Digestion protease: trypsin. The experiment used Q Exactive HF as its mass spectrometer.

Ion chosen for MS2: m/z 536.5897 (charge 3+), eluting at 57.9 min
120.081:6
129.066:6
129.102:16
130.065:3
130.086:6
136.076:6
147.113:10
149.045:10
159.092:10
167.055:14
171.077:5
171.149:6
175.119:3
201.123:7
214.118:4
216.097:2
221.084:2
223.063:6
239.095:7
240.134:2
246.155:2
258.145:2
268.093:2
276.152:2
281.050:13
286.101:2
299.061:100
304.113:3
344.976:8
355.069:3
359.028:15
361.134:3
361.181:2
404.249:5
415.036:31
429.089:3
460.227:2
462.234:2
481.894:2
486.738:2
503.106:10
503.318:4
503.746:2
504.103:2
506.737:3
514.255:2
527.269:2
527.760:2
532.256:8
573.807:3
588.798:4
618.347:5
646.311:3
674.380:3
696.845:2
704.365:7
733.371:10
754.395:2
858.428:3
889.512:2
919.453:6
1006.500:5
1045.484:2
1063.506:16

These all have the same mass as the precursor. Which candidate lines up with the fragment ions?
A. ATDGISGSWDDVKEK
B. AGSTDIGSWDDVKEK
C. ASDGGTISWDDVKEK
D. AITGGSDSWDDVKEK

Best fit: B

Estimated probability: 99%
Peaks accounted for: 129.066 (b2) | 129.102 (y1-18) | 130.086 (y1-17) | 147.113 (y1) | 159.092 (imm. W) | 216.097 (b3) | 258.145 (y2-18) | 276.152 (y2) | 286.101 (int. STD-18) | 304.113 (int. STD) | 361.134 (int. GSTD) | 404.249 (y3) | 460.227 (y7^2) | 503.318 (y4) | 503.746 (y8^2) | 532.256 (y9^2) | 588.798 (y10^2) | 618.347 (y5) | 646.311 (y11^2) | 733.371 (y6) | 919.453 (y7) | 1045.484 (y9-18) | 1063.506 (y9)